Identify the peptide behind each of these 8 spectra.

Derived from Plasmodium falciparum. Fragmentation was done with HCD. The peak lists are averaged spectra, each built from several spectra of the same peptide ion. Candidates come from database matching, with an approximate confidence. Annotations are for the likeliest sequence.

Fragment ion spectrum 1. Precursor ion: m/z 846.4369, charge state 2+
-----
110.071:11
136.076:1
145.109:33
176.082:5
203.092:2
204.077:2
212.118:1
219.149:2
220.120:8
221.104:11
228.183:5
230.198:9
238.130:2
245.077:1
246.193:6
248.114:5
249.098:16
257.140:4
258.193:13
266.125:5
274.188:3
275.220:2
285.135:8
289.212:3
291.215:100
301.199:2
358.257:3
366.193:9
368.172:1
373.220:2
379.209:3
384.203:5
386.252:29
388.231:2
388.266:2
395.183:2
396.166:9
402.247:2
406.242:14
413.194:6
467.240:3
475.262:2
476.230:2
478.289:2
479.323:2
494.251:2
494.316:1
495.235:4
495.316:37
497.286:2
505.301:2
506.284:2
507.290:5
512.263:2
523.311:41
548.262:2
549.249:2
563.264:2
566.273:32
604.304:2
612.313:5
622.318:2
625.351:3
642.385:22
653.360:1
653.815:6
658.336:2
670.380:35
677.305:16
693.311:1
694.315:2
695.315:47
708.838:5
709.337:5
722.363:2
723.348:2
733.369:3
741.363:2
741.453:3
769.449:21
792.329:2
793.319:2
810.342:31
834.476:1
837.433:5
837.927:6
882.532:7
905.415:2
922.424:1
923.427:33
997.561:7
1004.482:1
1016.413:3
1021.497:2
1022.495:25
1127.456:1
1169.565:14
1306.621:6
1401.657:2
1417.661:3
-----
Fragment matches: 291.215 y1, 406.242 y2, 566.273 y3, 695.315 y4, 810.342 y5, 923.427 y6, 1022.495 y7, 1169.565 y8, 1306.621 y9, 653.815 y9^2+, 258.193 b1, 386.252 b2, 523.311 b3, 670.380 b4, 769.449 b5, 882.532 b6, 997.561 b7, 1401.657 b10, 274.188 y1-17, 388.231 y2-18, 548.262 y3-18, 549.249 y3-17, 677.305 y4-18, 792.329 y5-18, 793.319 y5-17, 905.415 y6-18, 1004.482 y7-18, 1417.661 y10-17, 708.838 y10-18^2+, 709.337 y10-17^2+, 505.301 b3-18, 506.284 b3-17, 230.198 a1, 358.257 a2, 495.316 a3, 642.385 a4, 741.453 a5, 837.433 precursor-18^2+, 837.927 precursor-17^2+, 238.130 internal QH-28, 245.077 internal DE, 257.140 internal HF-28, 266.125 internal QH, 285.135 internal HF, 384.203 internal HFV, 413.194 internal QHF, 475.262 internal FVLD, 497.286 internal HFVL, 512.263 internal QHFV, 110.071 imm(H), 145.109 whole tag
Candidates, best first:
  (+144.10)-IQHFVLDEC(+57.02)DK(+144.10) | near certain, 99%

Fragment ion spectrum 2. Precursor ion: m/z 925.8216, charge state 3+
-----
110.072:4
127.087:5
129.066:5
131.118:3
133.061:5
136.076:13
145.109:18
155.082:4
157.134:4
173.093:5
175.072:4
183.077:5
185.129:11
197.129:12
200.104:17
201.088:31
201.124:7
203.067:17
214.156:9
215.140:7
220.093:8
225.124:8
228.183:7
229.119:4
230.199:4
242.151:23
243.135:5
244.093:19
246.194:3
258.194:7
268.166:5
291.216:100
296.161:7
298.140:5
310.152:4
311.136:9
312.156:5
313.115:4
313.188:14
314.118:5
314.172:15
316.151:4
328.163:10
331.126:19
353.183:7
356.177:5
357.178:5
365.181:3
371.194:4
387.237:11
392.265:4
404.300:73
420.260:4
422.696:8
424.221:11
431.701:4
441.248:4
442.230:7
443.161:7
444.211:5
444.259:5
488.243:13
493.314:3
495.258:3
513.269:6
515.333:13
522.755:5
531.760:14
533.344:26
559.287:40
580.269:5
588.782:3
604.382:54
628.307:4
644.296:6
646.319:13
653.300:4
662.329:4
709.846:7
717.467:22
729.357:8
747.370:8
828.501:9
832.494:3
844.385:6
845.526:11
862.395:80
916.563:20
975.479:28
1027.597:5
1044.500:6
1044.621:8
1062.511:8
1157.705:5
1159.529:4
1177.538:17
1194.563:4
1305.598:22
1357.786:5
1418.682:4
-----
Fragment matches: 291.216 y1, 404.300 y2, 533.344 y3, 604.382 y4, 717.467 y5, 845.526 y6, 916.563 y7, 1044.621 y8, 1157.705 y9, 1357.786 y11, 258.194 b1, 387.237 b2, 444.259 b3, 559.287 b4, 646.319 b5, 747.370 b6, 862.395 b7, 975.479 b8, 1062.511 b9, 1177.538 b10, 1305.598 b11, 1418.682 b12, 515.333 y3-18, 828.501 y6-17, 1027.597 y8-17, 628.307 b5-18, 729.357 b6-18, 844.385 b7-18, 1044.500 b9-18, 1159.529 b10-18, 230.199 a1, 157.134 internal IA-28, 173.093 internal AE-28, 175.072 internal DS-28, 183.077 internal AE-18, 185.129 internal IA, 200.104 internal QA, 201.088 internal AE, 201.124 internal LS, 203.067 internal DS, 214.156 internal QI-28, 215.140 internal EL-28, 225.124 internal EL-18, 229.119 internal DL, 242.151 internal QI, 243.135 internal EL, 244.093 internal DQ, 296.161 internal IAE-18, 298.140 internal DLS-18, 313.115 internal SDQ-18, 313.188 internal QIA, 314.172 internal IAE, 316.151 internal DLS, 328.163 internal QAQ, 331.126 internal SDQ, 353.183 internal ELQ-18, 357.178 internal DQI, 371.194 internal ELQ, 441.248 internal LQAQ, 442.230 internal QIAE, 444.211 internal LSDQ, 145.109 whole tag
Candidates, best first:
  (+144.10)-LEGDSTDLSDQIAELQAQIAELK(+144.10) | near certain, 99%

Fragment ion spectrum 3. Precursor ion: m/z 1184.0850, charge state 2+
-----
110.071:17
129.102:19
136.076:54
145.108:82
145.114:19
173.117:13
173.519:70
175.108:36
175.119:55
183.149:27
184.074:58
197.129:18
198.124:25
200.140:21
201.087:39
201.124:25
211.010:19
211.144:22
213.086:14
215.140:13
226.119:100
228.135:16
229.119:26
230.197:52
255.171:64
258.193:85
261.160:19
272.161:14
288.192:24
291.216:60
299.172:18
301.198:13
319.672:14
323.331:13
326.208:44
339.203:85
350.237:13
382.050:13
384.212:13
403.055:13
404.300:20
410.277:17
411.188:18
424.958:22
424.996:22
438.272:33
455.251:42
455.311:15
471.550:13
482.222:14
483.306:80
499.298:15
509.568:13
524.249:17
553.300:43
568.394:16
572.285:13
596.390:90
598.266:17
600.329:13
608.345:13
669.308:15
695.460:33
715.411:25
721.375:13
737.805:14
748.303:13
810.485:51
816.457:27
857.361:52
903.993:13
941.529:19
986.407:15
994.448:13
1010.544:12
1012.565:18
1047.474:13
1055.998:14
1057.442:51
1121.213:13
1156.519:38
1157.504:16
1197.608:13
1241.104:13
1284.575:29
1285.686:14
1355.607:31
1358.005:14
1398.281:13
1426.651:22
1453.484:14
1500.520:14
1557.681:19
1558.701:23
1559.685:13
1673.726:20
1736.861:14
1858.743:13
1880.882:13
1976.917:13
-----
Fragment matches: 175.119 y1, 598.266 y4, 669.308 y5, 857.361 y7, 986.407 y8, 1057.442 y9, 1156.519 y10, 1284.575 y11, 1355.607 y12, 1426.651 y13, 1557.681 y14, 258.193 b1, 483.306 b3, 596.390 b4, 695.460 b5, 810.485 b6, 941.529 b7, 1012.565 b8, 230.197 a1, 455.311 a3, 568.394 a4, 299.172 internal AQV, 339.203 internal PQL, 438.272 internal PQLV, 553.300 internal PQLVD, 136.076 imm(Y), 145.108 whole tag, 1157.504 y10 isotope, 1558.701 y14 isotope, 1559.685 y14 2nd isotope
Candidates, best first:
  (+144.10)-LPQLVDMAAQVAEGMAYMER | near certain, 99%

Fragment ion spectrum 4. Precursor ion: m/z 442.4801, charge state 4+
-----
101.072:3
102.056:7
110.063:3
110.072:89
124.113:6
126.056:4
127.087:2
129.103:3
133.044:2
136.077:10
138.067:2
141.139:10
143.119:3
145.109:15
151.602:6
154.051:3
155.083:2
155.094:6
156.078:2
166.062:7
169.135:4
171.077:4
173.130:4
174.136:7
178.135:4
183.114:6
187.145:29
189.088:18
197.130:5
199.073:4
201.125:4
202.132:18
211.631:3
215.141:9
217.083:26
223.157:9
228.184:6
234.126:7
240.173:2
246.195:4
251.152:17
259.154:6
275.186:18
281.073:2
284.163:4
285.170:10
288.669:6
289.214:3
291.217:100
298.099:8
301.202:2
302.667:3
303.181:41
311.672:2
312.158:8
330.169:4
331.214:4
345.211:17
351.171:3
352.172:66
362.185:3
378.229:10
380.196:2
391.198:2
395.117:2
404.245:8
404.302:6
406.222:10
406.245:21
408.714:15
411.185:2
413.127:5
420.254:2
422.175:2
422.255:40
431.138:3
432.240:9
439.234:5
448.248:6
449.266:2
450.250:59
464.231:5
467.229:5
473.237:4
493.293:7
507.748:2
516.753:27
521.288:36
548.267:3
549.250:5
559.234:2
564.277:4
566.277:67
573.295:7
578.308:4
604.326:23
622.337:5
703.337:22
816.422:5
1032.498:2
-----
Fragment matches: 291.217 y1, 406.245 y2, 566.277 y3, 703.337 y4, 352.172 y4^2+, 816.422 y5, 408.714 y5^2+, 473.237 y6^2+, 1032.498 y7, 516.753 y7^2+, 573.295 y8^2+, 330.169 y10^4+, 202.132 b1, 303.181 b2, 450.250 b3, 521.288 b4, 622.337 b5, 548.267 y3-18, 549.250 y3-17, 464.231 y6-18^2+, 507.748 y7-18^2+, 285.170 b2-18, 432.240 b3-18, 604.326 b5-18, 174.136 a1, 275.186 a2, 422.255 a3, 493.293 a4, 173.130 internal LS-28, 183.114 internal LS-18, 187.145 internal TL-28, 189.088 internal SE-28, 197.130 internal TL-18, 199.073 internal SE-18, 201.125 internal LS, 215.141 internal TL, 217.083 internal SE, 223.157 internal LH-28, 251.152 internal LH, 298.099 internal HC(+57.02), 362.185 internal ELH-18, 380.196 internal ELH, 411.185 internal LHC(+57.02), 413.127 internal HC(+57.02)D, 467.229 internal SELH, 102.056 imm(E), 110.072 imm(H), 133.044 imm(C(cam)), 145.109 whole tag
Candidates, best first:
  (+144.10)-GTFATLSELHC(+57.02)DK(+144.10) | near certain, 99%

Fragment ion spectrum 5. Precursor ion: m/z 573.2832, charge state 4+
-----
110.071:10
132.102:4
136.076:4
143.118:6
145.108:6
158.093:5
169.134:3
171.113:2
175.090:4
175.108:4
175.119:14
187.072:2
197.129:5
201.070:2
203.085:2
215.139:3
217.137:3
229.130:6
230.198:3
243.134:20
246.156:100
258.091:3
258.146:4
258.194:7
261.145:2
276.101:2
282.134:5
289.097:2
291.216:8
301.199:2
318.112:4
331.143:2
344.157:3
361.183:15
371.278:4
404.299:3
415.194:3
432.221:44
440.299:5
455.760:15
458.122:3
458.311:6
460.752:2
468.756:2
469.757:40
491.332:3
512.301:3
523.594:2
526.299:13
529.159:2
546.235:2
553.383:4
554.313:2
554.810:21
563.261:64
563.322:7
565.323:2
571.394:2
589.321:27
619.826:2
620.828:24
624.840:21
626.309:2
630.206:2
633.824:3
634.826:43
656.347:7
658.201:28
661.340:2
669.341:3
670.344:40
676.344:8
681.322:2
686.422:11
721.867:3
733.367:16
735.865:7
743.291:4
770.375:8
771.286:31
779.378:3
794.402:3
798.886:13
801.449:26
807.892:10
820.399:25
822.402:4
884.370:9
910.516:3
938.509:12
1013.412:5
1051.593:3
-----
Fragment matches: 175.119 y1, 246.156 y2, 361.183 y3, 432.221 y4, 563.261 y5, 282.134 y5^2+, 676.344 y6, 733.367 y7, 820.399 y8, 258.194 b1, 371.278 b2, 458.311 b3, 571.394 b4, 686.422 b5, 801.449 b6, 938.509 b7, 469.757 b7^2+, 1051.593 b8, 526.299 b8^2+, 554.810 b9^2+, 634.826 b10^2+, 670.344 b11^2+, 735.865 b12^2+, 779.378 b13^2+, 807.892 b14^2+, 158.093 y1-17, 229.130 y2-17, 344.157 y3-17, 415.194 y4-17, 546.235 y5-17, 440.299 b3-18, 553.383 b4-18, 460.752 b7-18^2+, 661.340 b11-18^2+, 770.375 b13-18^2+, 798.886 b14-18^2+, 230.198 a1, 910.516 a7, 143.118 internal IG-28, 171.113 internal IG, 175.090 internal AM-28, 187.072 internal AD, 203.085 internal AM, 258.091 internal MSG-18, 258.146 internal SGL, 276.101 internal MSG, 289.097 internal GC(+57.02)A, 318.112 internal MAD, 331.143 internal IGC(+57.02), 110.071 imm(H), 145.108 whole tag
Candidates, best first:
  (+144.10)-LLSIDDHIGC(+57.02)AMSGLMADAR | near certain, 99%

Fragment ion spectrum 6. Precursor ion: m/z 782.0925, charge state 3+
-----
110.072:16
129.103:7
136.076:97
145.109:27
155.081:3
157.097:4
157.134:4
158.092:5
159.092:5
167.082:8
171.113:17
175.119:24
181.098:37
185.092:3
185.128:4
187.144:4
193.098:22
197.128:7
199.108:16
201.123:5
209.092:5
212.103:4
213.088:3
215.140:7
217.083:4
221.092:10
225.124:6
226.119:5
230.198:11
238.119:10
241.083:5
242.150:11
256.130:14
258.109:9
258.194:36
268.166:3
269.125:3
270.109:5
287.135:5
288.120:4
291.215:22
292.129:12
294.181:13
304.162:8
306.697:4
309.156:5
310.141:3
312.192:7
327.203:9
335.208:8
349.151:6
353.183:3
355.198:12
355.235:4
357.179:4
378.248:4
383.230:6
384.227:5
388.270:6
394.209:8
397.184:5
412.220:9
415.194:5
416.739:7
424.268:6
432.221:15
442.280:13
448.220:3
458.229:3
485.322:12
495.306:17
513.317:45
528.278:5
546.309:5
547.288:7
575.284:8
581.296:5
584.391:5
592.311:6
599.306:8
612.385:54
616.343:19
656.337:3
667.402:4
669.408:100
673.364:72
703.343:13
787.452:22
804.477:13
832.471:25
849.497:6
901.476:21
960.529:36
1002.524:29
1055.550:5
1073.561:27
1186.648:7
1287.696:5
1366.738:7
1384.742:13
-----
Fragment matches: 175.119 y1, 304.162 y2, 432.221 y3, 616.343 y5, 673.364 y6, 901.476 y8, 1002.524 y9, 1073.561 y10, 1186.648 y11, 1287.696 y12, 1384.742 y13, 258.194 b1, 442.280 b3, 513.317 b4, 612.385 b5, 669.408 b6, 832.471 b7, 960.529 b8, 158.092 y1-17, 287.135 y2-17, 415.194 y3-17, 528.278 y4-17, 656.337 y6-17, 1055.550 y10-18, 1366.738 y13-18, 424.268 b3-18, 495.306 b4-18, 230.198 a1, 485.322 a4, 584.391 a5, 804.477 a7, 129.103 internal VG-28, 157.097 internal VG, 157.134 internal LA-28, 167.082 internal PS-18, 171.113 internal AV, 181.098 internal PT-18, 185.092 internal PS, 185.128 internal LA, 187.144 internal TL-28, 193.098 internal GY-28, 197.128 internal TL-18, 199.108 internal PT, 215.140 internal TL, 217.083 internal TD, 221.092 internal GY, 226.119 internal QP, 238.119 internal PSA-18, 242.150 internal LQ, 256.130 internal PSA, 258.109 internal QE, 270.109 internal ATD-18, 288.120 internal ATD, 292.129 internal YQ, 294.181 internal PTL-18, 312.192 internal PTL, 349.151 internal GYQ, 355.198 internal PSAV, 355.235 internal LGAL, 357.179 internal DLGA, 383.230 internal PTLA, 412.220 internal PSAVG, 448.220 internal VGYQ, 575.284 internal PSAVGY, 599.306 internal PTLATD, 136.076 imm(Y), 145.109 whole tag
Candidates, best first:
  (+144.10)-IPSAVGYQPTLATDLGALQER | near certain, 99%

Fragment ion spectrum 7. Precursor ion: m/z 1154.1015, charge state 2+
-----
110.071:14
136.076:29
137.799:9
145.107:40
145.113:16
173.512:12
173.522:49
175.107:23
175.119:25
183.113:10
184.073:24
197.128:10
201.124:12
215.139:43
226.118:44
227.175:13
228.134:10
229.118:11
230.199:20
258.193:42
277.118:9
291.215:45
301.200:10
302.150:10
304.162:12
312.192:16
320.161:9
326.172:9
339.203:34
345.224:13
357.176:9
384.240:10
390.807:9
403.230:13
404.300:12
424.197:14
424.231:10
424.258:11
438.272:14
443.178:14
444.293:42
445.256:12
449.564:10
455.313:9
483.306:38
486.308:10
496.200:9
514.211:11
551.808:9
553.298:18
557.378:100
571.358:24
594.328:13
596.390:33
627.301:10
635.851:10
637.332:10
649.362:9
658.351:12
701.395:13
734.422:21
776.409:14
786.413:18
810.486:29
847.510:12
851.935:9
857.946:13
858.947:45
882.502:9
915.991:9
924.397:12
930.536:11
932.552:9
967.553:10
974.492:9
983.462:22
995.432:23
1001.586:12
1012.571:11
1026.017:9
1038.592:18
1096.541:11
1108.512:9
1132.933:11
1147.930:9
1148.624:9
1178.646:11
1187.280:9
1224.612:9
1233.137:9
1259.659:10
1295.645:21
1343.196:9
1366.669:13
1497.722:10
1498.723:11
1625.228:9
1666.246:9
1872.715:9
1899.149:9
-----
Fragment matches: 175.119 y1, 304.162 y2, 403.230 y3, 637.332 y5, 983.462 y9, 1096.541 y10, 1224.612 y11, 1295.645 y12, 1366.669 y13, 1497.722 y14, 258.193 b1, 483.306 b3, 596.390 b4, 810.486 b6, 1012.571 b8, 230.199 a1, 455.313 a3, 339.203 internal PQL, 438.272 internal PQLV, 553.298 internal PQLVD, 136.076 imm(Y), 145.107 whole tag, 1498.723 y14 isotope
Candidates, best first:
  (+144.10)-LPQLVDMAAQIASGMAYVER | near certain, 99%

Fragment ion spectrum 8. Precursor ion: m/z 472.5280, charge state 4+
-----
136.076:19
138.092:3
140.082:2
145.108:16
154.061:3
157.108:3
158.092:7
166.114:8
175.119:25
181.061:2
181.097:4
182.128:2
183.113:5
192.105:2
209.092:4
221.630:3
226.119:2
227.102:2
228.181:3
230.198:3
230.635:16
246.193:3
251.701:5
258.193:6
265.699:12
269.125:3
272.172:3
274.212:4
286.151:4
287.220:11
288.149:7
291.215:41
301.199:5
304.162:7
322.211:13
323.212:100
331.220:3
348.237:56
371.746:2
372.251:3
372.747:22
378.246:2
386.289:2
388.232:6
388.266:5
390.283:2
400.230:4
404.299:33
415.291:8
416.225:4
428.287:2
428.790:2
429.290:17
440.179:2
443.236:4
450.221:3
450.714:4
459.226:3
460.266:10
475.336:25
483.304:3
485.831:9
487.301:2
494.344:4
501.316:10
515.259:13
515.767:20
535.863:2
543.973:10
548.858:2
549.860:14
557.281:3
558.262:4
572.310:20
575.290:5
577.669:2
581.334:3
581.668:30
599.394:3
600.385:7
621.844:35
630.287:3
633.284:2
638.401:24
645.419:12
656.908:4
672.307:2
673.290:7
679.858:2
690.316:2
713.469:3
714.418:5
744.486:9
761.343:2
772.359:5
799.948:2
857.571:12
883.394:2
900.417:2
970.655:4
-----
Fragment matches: 175.119 y1, 331.220 y2, 166.114 y2^2+, 460.266 y3, 230.635 y3^2+, 575.290 y4, 288.149 y4^2+, 690.316 y5, 459.226 y7^2+, 515.767 y8^2+, 572.310 y9^2+, 621.844 y10^2+, 543.973 y12^3+, 258.193 b1, 265.699 b2^2+, 645.419 b3, 323.212 b3^2+, 744.486 b4, 372.747 b4^2+, 857.571 b5, 429.290 b5^2+, 970.655 b6, 485.831 b6^2+, 549.860 b7^2+, 599.394 b8^2+, 656.908 b9^2+, 714.418 b10^2+, 157.108 y1-18, 158.092 y1-17, 443.236 y3-17, 221.630 y3-18^2+, 557.281 y4-18, 558.262 y4-17, 672.307 y5-18, 673.290 y5-17, 772.359 y6-17, 900.417 y7-17, 450.221 y7-18^2+, 450.714 y7-17^2+, 230.198 a1, 286.151 internal ER, 388.232 internal K(+144.10)D, 487.301 internal K(+144.10)DV, 600.385 internal K(+144.10)DVL, 145.108 whole tag
Candidates, best first:
  (+144.10)-LK(+144.10)DVLLQVDDERR | near certain, 99%